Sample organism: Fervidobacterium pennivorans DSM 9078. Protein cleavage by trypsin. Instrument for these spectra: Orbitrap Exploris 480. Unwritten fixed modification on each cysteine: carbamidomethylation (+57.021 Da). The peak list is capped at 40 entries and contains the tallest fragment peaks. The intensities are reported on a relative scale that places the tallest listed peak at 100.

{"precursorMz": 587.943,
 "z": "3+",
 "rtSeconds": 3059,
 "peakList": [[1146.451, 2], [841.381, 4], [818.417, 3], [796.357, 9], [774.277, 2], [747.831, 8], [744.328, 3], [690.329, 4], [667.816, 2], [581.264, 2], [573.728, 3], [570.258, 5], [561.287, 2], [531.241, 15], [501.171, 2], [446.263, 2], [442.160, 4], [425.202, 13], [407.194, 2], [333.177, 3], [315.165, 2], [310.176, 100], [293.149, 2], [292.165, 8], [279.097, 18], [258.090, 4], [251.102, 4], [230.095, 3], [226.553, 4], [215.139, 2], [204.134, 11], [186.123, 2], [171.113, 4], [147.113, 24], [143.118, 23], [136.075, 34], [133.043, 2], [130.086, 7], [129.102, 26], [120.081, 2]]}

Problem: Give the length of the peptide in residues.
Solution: 15 residues.

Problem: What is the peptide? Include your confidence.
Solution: GLPCENCLKEDIEGK (prob. 99%)

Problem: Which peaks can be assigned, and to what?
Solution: 129.10 -> y1-H2O+, 130.09 -> y1-NH3+, 133.04 -> imm. C(cam), 143.12 -> a2+, 147.11 -> y1+, 171.11 -> b2+, 186.12 -> y2-H2O+, 204.13 -> y2+, 315.17 -> y3-H2O+, 333.18 -> y3+, 446.26 -> y4+, 531.24 -> y13+++, 561.29 -> y5+, 667.82 -> y11++, 690.33 -> y6+, 747.83 -> y12++, 796.36 -> y13++, 818.42 -> y7+